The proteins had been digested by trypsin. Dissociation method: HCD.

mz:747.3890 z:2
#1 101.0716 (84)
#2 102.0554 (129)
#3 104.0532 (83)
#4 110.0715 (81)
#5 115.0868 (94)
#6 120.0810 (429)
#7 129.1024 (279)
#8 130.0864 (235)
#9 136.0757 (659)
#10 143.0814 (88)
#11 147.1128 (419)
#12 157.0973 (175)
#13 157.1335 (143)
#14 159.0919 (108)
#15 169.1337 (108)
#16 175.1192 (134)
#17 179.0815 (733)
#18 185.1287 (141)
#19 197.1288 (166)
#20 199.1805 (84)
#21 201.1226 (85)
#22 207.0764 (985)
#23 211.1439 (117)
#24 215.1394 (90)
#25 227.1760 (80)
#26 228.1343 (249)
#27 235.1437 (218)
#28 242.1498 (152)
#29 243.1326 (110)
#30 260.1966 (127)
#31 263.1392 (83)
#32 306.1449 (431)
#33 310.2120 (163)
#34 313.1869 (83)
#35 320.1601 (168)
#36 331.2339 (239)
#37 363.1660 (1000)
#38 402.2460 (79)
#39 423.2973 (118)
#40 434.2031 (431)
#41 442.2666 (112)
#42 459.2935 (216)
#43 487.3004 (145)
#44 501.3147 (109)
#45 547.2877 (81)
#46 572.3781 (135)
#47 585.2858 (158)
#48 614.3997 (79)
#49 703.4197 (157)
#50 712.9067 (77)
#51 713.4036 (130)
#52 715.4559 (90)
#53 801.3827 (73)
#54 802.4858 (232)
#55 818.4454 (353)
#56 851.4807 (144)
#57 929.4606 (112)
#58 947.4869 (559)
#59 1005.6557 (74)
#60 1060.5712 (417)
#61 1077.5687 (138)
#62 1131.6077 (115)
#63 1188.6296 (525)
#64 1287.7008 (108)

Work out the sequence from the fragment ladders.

The neutral mass calculated from the precursor m/z 747.3890 and charge 2+ is 1492.763 Da.

From the C-terminus, the y series, with water plus one proton (19.018) as its origin:
y1 147.1128: +128.0950 = K
y2 260.1966: +113.0838 = L/I
y3 331.2339: +71.0373 = A
y4 459.2935: +128.0596 = Q
y5 572.3781: +113.0846 = L/I
y6 703.4197: +131.0416 = M
y7 818.4454: +115.0257 = D
y8 947.4869: +129.0415 = E
y9 1060.5712: +113.0843 = L/I
y10 1131.6077: +71.0365 = A
y11 1188.6296: +57.0219 = G
y12 1287.7008: +99.0712 = V
Last y ion to MH+: 206.07 = Y with the terminal +43.01

b series, N-terminal end first, starting from the mass of a proton (1.007):
b1 207.0764: +206.0691 = Y with the terminal +43.01
b2 306.1449: +99.0685 = V
b3 363.1660: +57.0211 = G
b4 434.2031: +71.0371 = A
b5 547.2877: +113.0846 = L/I

The matched sequence, [+43.0058]-YVGALEDMLQALK, has a theoretical mass of 1492.760 Da. The mass differences alone cannot distinguish L from I.

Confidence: 0.99
Peak assignments:
m/z 101.0716: imm Q
m/z 102.0554: imm E
m/z 104.0532: imm M
m/z 129.1024: y1-H2O
m/z 130.0864: y1-NH3
m/z 136.0757: imm Y
m/z 147.1128: y1
m/z 157.0973: int(VG)
m/z 157.1335: int(AL-CO)
m/z 179.0815: a1
m/z 185.1287: int(AL)
m/z 207.0764: b1
m/z 215.1394: int(LE-CO)
m/z 228.1343: int(VGA)
m/z 242.1498: int(LQ)
m/z 243.1326: int(LE)
m/z 260.1966: y2
m/z 306.1449: b2
m/z 313.1869: int(LQA)
m/z 331.2339: y3
m/z 363.1660: b3
m/z 434.2031: b4
m/z 442.2666: y4-NH3
m/z 459.2935: y4
m/z 547.2877: b5
m/z 572.3781: y5
m/z 703.4197: y6
m/z 818.4454: y7
m/z 947.4869: y8
m/z 1060.5712: y9
m/z 1131.6077: y10
m/z 1188.6296: y11
m/z 1287.7008: y12